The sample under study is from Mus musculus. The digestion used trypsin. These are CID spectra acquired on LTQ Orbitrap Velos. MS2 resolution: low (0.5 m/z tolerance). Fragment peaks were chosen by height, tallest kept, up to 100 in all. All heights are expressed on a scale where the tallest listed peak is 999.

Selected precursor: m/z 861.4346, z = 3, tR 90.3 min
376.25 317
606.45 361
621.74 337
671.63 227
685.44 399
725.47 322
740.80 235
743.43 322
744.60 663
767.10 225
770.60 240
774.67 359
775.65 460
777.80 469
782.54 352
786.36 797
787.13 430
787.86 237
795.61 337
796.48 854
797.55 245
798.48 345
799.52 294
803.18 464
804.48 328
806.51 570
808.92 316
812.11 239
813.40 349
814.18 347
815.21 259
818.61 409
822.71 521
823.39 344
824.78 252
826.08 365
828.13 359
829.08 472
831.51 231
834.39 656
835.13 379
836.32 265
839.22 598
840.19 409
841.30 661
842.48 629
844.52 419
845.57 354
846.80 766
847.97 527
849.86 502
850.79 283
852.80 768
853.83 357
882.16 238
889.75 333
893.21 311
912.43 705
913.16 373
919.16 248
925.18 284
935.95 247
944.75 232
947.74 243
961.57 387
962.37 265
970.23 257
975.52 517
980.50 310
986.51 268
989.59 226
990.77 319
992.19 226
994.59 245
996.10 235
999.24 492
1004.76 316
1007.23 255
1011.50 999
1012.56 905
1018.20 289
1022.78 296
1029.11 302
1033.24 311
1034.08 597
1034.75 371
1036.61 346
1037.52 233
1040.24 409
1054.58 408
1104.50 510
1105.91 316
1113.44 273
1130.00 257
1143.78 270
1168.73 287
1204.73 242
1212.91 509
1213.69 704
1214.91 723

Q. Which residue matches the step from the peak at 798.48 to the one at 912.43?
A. The gap amounts to 113.95; the matching residue is asparagine (N) at residue mass 114.04.

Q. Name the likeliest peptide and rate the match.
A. (tmt)-QC(nem)VINVPSLC(nem)GMDHTEK(tmt)
Est. probability: 98%
Runners-up: none in contention

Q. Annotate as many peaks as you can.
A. y1 (376.25), y3 (606.45), b3 (685.44), y4 (743.43), y11 2+ (786.36), b4 (798.48), y13 2+ (893.21), b5 (912.43), y6 (989.59), b6-NH3 (994.59), y15 2+ (999.24), b6 (1011.50), y16 2+ (1113.44)